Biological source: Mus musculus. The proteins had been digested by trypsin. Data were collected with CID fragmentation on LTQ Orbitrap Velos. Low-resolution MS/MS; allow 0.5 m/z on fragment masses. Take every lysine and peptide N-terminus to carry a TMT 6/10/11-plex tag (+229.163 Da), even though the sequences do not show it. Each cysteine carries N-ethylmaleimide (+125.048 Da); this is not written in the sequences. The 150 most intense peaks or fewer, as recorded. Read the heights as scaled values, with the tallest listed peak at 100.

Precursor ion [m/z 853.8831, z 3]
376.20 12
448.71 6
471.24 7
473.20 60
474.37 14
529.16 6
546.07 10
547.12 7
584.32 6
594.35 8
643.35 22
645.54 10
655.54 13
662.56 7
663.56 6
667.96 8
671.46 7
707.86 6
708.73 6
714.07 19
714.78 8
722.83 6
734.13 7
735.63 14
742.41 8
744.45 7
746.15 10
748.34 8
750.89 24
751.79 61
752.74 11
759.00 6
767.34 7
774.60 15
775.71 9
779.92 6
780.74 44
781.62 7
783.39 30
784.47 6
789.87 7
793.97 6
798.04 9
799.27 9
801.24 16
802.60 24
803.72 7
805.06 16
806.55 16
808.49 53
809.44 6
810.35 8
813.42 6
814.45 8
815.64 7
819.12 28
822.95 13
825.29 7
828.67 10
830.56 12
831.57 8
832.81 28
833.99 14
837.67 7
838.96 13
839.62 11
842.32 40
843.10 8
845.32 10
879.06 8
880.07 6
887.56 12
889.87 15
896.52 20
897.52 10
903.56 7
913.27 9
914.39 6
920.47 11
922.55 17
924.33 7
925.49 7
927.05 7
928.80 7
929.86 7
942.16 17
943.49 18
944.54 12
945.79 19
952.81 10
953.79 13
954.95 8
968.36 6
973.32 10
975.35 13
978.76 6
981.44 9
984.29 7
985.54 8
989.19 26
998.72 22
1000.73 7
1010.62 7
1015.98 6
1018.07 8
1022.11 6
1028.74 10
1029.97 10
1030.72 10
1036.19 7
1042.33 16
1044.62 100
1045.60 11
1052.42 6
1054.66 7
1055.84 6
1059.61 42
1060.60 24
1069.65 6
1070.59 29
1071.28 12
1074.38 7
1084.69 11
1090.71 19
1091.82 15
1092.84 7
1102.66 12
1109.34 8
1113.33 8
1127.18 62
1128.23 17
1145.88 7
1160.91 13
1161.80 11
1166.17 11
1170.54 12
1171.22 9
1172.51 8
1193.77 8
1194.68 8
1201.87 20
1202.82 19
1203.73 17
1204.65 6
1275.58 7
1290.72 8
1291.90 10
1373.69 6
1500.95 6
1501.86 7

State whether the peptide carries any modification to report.
No, none.

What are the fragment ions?
376.20 [y(1)+], 473.20 [y(2)+], 830.56 [y(3)+], 943.49 [y(4)+], 1090.71 [y(5)+], 1203.73 [y(6)+], 1290.72 [y(7)+], 1500.95 [y(9)+], 750.89 [y(9)++], 471.24 [b(2)+], 584.32 [b(3)+], 783.39 [b(5)+], 896.52 [b(6)+], 1059.61 [b(7)+], 735.63 [b(11)++], 1044.62 [b(14)++], 474.37 [y(2)+ isotope], 784.47 [b(5)+ isotope], 831.57 [y(3)+ isotope], 897.52 [b(6)+ isotope], 944.54 [y(4)+ isotope], 1060.60 [b(7)+ isotope], 1091.82 [y(5)+ isotope], 1204.65 [y(6)+ isotope], 1501.86 [y(9)+ isotope]

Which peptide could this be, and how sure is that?
LQIAQLYPISIFIKPK
ID confidence: 99%
Competing matches: n/a

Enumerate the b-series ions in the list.
b2, b3, b5, b6, b7, b11 and b14.

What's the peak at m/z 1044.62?
What appears at m/z 1044.62 is b(14)++, namely the first 14 residues (LQIAQLYPISIFIK), charge 2+.